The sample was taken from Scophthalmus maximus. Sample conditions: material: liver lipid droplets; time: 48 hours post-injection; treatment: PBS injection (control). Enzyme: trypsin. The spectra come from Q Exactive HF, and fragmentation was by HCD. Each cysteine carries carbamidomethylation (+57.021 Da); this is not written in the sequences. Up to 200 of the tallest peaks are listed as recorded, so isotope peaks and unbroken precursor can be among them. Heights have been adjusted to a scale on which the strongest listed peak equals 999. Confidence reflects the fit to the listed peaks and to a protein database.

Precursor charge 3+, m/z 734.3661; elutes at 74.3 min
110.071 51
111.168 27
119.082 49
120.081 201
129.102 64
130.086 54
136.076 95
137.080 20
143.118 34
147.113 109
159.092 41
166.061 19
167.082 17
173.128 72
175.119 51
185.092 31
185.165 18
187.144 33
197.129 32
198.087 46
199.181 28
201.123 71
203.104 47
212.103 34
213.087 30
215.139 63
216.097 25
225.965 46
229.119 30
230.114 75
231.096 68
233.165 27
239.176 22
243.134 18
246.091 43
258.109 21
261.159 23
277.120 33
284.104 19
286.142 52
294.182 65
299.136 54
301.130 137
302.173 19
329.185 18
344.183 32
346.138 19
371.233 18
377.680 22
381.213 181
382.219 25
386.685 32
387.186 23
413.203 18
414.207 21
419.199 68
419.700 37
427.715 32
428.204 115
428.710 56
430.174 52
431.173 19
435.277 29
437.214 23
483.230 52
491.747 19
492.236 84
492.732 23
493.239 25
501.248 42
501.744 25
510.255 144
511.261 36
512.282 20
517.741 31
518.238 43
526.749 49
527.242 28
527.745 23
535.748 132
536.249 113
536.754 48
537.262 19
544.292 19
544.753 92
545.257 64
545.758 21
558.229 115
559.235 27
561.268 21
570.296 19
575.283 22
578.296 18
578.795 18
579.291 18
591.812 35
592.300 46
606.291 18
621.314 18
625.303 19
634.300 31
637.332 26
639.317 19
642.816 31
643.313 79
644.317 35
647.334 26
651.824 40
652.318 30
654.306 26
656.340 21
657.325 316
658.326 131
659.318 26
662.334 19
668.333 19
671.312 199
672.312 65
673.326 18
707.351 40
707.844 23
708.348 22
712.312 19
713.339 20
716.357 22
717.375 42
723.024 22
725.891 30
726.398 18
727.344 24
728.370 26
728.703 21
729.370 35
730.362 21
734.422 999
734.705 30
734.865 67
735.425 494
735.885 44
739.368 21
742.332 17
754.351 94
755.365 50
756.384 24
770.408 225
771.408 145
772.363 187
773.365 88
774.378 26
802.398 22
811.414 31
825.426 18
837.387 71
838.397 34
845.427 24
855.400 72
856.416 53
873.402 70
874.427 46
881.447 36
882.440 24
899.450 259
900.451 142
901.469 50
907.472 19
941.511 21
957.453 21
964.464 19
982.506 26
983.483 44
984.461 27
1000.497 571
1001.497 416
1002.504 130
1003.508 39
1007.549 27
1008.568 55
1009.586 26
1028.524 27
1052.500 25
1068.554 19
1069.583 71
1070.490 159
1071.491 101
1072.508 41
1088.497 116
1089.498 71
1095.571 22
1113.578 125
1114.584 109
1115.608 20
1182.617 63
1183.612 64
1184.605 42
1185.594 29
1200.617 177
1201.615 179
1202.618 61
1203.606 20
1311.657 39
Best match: YHEQLTTQSLTELFESFK
Confidence: almost certain
Modifications: none
Elemental formula: C100H149N23O33
Theoretical neutral mass: 2200.0688 Da
Precursor mass error: +3.5 ppm
Observed mass: 2200.076 Da
Identified fragments: 147.113 (y1), 294.182 (y2), 381.213 (y3), 510.255 (y4), 657.325 (y5), 770.408 (y6), 899.450 (y7), 1000.497 (y8), 1113.578 (y9), 1200.617 (y10), 301.130 (b2), 430.174 (b3), 558.229 (b4), 671.312 (b5), 772.363 (b6), 386.685 (b6(2+)), 873.402 (b7), 437.214 (b7(2+)), 1088.497 (b9), 544.753 (b9(2+)), 651.824 (b11(2+)), 129.102 (y1-18), 130.086 (y1-17), 639.317 (y5-18), 881.447 (y7-18), 983.483 (y8-17), 491.747 (y8-18(2+)), 1095.571 (y9-18), 1182.617 (y10-18), 591.812 (y10-18(2+)), 1311.657 (y11-17), 754.351 (b6-18), 377.680 (b6-18(2+)), 855.400 (b7-18), 428.204 (b7-18(2+)), 1070.490 (b9-18), 535.748 (b9-18(2+)), 642.816 (b11-18(2+)), 643.313 (b11-17(2+)), 173.128 (internal SL-28), 185.092 (internal TT-18), 187.144 (internal LT-28), 197.129 (internal LT-18), 198.087 (internal QS-18), 201.123 (internal SL), 203.104 (internal TT), 212.103 (internal TQ-18), 213.087 (internal TE-18), 215.139 (internal LT), 216.097 (internal QS), 230.114 (internal TQ), 231.096 (internal TE), 233.165 (internal LF-28), 243.134 (internal EL), 258.109 (internal EQ), 261.159 (internal LF), 277.120 (internal FE), 302.173 (internal SLT), 344.183 (internal LTE), 110.071 (H immonium), 120.081 (F immonium), 136.076 (Y immonium), 137.080 (Y immonium isotope), 382.219 (y3 isotope), 387.186 (b6(2+) isotope), 428.710 (b7-18(2+) isotope), 511.261 (y4 isotope), 536.249 (b9-18(2+) isotope), 536.754 (b9-18(2+) 2nd isotope), 545.257 (b9(2+) isotope), 545.758 (b9(2+) 2nd isotope), 559.235 (b4 isotope), 658.326 (y5 isotope), 672.312 (b5 isotope), 771.408 (y6 isotope), 773.365 (b6 isotope), 900.451 (y7 isotope), 1001.497 (y8 isotope), 1002.504 (y8 2nd isotope), 1003.508 (y8 3rd isotope), 1071.491 (b9-18 isotope), 1089.498 (b9 isotope), 1114.584 (y9 isotope), 1183.612 (y10-18 isotope), 1201.615 (y10 isotope), 1202.618 (y10 2nd isotope)